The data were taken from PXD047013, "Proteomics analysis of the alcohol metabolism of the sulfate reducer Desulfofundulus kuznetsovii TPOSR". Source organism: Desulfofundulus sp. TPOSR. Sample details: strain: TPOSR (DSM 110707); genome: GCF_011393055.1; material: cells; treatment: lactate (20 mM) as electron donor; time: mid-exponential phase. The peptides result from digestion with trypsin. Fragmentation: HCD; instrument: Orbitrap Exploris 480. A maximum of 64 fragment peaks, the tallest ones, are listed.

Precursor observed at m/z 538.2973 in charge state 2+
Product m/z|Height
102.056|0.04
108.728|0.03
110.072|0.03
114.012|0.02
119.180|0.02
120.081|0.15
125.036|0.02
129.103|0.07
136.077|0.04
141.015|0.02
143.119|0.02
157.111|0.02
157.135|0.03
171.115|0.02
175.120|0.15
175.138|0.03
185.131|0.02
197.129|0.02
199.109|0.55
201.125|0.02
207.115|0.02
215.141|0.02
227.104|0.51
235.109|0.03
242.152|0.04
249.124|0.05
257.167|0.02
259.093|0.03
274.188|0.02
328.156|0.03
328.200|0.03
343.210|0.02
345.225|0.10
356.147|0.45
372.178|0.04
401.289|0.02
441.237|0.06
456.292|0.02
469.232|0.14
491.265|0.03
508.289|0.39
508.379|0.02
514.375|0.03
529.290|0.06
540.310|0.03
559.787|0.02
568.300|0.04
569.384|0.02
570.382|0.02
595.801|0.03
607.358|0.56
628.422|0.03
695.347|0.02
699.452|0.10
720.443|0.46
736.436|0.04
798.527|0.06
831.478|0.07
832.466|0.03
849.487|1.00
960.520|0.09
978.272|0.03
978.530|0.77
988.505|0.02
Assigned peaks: 175.120: y1 +R | 274.188: y2 +V | 345.225: y3 +A | 508.289: y4 +Y | 607.358: y5 +V | 720.443: y6 +L | 259.093: b2 +EE | 356.147: b3 +P | 469.232: b4 +L | 568.300: b5 +V | 157.111: y1-H2O | 328.200: y3-NH3 | 491.265: y4-NH3 | 102.056: a1 | 441.237: a4 | 529.290: precursor-H2O 2+ | 136.077: Y immonium
Candidates, best first:
#1 EEPLVYAVR, 0.99
Explained intensity: 38% | Bonds covered: 7 of 8 | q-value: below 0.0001 | Protein: NADH-quinone oxidoreductase subunit L (SAMN02745219_02987, A0A1M6KW67) | Measured neutral mass: 1074.580 Da